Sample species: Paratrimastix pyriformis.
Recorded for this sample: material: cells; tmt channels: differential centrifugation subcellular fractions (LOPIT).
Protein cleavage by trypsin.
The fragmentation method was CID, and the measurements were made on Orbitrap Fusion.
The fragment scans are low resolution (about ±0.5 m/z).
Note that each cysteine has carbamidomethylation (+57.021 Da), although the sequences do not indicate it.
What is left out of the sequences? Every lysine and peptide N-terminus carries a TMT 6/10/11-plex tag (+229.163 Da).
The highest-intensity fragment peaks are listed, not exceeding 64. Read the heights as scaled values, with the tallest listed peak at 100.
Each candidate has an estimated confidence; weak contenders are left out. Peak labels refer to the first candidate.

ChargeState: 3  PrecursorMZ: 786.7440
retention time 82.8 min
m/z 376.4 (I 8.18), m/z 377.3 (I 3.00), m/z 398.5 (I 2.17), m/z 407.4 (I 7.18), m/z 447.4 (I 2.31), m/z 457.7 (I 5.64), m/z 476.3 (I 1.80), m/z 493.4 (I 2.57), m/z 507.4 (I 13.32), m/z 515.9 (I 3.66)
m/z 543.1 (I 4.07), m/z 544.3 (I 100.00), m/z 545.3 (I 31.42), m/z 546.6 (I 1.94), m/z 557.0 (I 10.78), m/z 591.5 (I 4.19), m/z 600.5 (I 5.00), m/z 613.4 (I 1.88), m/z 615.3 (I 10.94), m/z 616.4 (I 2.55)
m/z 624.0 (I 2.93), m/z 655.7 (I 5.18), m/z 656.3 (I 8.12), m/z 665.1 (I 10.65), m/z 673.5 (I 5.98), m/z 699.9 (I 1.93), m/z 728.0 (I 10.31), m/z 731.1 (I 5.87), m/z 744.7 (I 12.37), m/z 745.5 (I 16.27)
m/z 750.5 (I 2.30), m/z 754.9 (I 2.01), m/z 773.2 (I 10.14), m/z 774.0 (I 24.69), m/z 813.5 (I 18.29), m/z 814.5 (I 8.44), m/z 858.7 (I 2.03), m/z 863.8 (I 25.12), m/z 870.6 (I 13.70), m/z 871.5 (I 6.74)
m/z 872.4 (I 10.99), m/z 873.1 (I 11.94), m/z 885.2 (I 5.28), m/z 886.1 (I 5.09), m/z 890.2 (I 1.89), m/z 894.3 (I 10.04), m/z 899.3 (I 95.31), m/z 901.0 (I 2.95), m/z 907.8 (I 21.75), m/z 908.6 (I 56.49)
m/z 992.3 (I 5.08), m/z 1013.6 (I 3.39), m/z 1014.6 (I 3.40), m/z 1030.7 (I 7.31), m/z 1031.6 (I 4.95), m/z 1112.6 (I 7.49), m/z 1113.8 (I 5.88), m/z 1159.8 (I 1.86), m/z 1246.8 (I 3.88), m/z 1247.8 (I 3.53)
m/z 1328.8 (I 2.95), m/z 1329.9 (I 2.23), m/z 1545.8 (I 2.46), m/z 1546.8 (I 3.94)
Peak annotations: y1 = 376.4, y2 = 447.4, y3 = 544.3, y4 = 615.3, y6 = 813.5, y6++ = 407.4, y7 = 870.6, y8 = 1030.7, y8++ = 515.9, y9 = 1159.8, y10 = 1246.8, y10++ = 624.0, y11++ = 673.5, b2 = 476.3, b3 = 613.4, b6++ = 457.7, b7++ = 507.4, b8 = 1112.6, b8++ = 557.0, b9++ = 600.5, b10 = 1328.8, b11++ = 744.7, b12 = 1545.8, b12++ = 773.2, b14++ = 872.4, b15++ = 907.8, b9-H2O++ = 591.5, b15-H2O++ = 899.3, y3 iso1 = 545.3, y4 iso1 = 616.4, y6 iso1 = 814.5, y7 iso1 = 871.5, y8 iso1 = 1031.6, y10 iso1 = 1247.8, b10 iso1 = 1329.9
Assignment: FVHGDEVVSECGPTAPAK, confident
Monoisotopic mass: 2357.2091 Da
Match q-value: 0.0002
Organism: Paratrimastix pyriformis
Precursor neutral mass: 2357.210 Da